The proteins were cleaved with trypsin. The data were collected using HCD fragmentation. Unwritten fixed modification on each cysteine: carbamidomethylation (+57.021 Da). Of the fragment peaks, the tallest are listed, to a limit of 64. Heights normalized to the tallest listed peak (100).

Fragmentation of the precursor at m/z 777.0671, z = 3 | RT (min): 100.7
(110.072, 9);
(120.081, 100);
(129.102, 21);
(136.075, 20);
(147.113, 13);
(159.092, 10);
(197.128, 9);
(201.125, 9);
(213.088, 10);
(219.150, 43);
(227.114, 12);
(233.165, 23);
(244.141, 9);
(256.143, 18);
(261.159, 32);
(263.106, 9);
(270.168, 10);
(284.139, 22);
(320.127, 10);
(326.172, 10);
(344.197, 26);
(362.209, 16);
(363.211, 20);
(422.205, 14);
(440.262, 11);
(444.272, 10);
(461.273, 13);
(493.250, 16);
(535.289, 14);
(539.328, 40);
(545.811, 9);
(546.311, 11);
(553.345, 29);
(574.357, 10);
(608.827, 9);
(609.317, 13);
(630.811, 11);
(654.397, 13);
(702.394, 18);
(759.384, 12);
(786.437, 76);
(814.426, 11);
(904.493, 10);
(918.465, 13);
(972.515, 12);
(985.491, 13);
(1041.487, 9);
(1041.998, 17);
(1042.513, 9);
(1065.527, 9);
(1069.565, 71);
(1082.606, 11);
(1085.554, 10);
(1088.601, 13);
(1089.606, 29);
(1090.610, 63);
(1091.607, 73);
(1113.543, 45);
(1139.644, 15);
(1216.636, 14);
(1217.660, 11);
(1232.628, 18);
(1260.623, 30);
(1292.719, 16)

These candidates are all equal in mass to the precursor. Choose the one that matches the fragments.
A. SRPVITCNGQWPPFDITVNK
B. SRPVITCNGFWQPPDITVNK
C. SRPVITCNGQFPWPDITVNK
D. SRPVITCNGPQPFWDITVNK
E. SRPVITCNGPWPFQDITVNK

Selected: C, SRPVITCNGQFPWPDITVNK.

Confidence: 99%
Identified fragments: y1 147.11, y2 261.16, y4 461.27, y5 574.36, y7 786.44, y8 972.52, y9 1069.57, y9 2+ 535.29, y10 1216.64, y10 2+ 608.83, b2 244.14, b4 440.26, b5 553.35, b6 654.40, b7 814.43, b9 985.49, b9 2+ 493.25, b10 1113.54, b11 1260.62, b11 2+ 630.81, y1-H2O 129.10, b2-NH3 227.11, a10 1085.55, a11 1232.63, int PV 197.13, int TV 201.13, int PD 213.09, int PW-CO 256.14, int PW 284.14, int PDI 326.17, imm. F 120.08, imm. W 159.09